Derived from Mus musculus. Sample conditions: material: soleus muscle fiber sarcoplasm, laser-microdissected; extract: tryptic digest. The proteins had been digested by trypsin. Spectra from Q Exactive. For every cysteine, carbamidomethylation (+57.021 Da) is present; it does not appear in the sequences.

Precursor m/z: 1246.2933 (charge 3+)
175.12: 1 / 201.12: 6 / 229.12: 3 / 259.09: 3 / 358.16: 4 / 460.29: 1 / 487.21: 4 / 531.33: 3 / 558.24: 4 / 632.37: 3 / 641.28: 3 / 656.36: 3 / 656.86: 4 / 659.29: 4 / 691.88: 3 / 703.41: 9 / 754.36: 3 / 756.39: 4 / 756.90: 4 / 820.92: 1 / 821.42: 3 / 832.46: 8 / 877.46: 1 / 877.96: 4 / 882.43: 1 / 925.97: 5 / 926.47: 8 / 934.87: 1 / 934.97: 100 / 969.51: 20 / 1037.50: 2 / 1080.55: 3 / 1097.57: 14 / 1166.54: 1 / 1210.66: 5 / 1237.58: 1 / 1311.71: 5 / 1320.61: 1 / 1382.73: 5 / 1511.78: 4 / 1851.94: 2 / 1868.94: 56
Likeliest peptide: KENAEVFIPSKPDSVLNPQPPAVFPEQERACSR (prob. 60%); none of these (prob. 40%)
Observed mass: 3735.858 Da
Interpreted peaks: {"y1": 175.12, "b15^2": 821.42, "b16^2": 877.96, "b17": 1868.94, "b17^2": 934.97, "y9-NH3^2": 558.24, "b10-H2O": 1097.57, "b17-NH3": 1851.94, "b17-H2O^2": 925.97, "b17-NH3^2": 926.47}